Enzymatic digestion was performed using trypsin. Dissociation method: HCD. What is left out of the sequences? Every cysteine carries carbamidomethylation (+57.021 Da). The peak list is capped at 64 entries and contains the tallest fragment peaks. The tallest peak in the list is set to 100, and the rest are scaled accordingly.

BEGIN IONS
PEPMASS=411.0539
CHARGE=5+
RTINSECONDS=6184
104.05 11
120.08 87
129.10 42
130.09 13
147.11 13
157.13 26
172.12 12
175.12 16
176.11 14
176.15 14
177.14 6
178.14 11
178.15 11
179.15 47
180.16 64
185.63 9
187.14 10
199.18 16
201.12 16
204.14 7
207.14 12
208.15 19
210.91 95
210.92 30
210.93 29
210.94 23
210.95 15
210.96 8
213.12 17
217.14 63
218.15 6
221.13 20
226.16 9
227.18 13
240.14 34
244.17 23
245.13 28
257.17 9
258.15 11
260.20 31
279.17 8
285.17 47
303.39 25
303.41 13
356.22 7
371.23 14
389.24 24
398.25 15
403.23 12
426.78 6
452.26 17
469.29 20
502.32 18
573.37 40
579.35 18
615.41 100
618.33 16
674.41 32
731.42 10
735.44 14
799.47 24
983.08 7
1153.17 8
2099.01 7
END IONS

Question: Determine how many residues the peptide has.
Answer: 17 amino acid residues.

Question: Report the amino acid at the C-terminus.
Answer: K, that is, lysine.

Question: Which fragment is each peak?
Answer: 147.11 is y1 +K, 244.17 is y2 +P, 618.33 is y5 +LCT, 731.42 is y6 +I, 735.44 is y12²⁺, 285.17 is b2 +RQ, 398.25 is b3 +I, 469.29 is b4 +A, 129.10 is y1-H2O, 130.09 is y1-NH3, 226.16 is y2-H2O, 452.26 is b4-NH3, 257.17 is a2, 120.08 is Imm-F

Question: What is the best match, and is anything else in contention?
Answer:
  RQIALPFRKPLILCTPK	99%

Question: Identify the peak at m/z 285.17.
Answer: What appears at m/z 285.17 is b2, namely the first 2 residues (RQ), charge 1+.

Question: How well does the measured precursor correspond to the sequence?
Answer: The m/z should be 411.0520 in theory, so the error is +4.6 ppm.

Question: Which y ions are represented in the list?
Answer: y1, y2, y5, y6 and y12.

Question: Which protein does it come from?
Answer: 2-oxoglutarate dehydrogenase, mitochondrial (Ogdh1, A8JNU6), residues 836 to 852.